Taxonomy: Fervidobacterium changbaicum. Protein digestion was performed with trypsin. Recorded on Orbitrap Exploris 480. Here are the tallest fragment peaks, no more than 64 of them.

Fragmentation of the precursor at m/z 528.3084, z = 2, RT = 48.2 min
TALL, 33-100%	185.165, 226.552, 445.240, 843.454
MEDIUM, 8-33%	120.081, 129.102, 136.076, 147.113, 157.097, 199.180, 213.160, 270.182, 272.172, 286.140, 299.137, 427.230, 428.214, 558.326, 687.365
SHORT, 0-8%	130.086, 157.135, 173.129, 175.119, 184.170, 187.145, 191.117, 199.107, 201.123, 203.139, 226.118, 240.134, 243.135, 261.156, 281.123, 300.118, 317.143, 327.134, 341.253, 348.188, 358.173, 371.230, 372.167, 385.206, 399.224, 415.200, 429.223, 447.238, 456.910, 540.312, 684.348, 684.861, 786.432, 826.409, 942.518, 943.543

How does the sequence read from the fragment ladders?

The neutral mass calculated from the precursor m/z 528.3084 and charge 2+ is 1054.602 Da.

The y ladder begins at 19.018 (water plus a proton) and is read from the C-terminus:
y1 147.113: +128.095 = K
y2 261.156: +114.043 = N
y3 348.188: +87.032 = S
y4 445.240: +97.052 = P
y5 558.326: +113.086 = L/I
y6 687.365: +129.039 = E
y7 786.432: +99.067 = V
y8 843.454: +57.022 = G
y9 942.518: +99.064 = V
Last y ion to whole peptide (MH+): 113.09 = L/I

For the b series, read from the N-terminus and start from a proton (1.007):
b2 213.160: +212.153 = a gap that fits L/I + V (order open)
b3 270.182: +57.022 = G

Match: IVGVEIPSNK, calculated mass 1054.602 Da. Note that the steps do not separate L from I.

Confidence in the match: very strong
Labelled peaks: a2+ (185.165); y4+ (445.240); y8+ (843.454); y1-H2O+ (129.102); b2+ (213.160); b3+ (270.182); int(PSN) (299.137); y6+ (687.365); int(GVE) (286.140); int(VG) (157.097); y5+ (558.326); y4-NH3+ (428.214); y4-H2O+ (427.230); y1+ (147.113); y9+ (942.518); y2+ (261.156); y1-NH3+ (130.086); int(GVEI) (399.224); y7+ (786.432); y7-NH3++ (385.206); y3+ (348.188); int(PSN-H2O) (281.123); int(EI) (243.135); y5-H2O+ (540.312)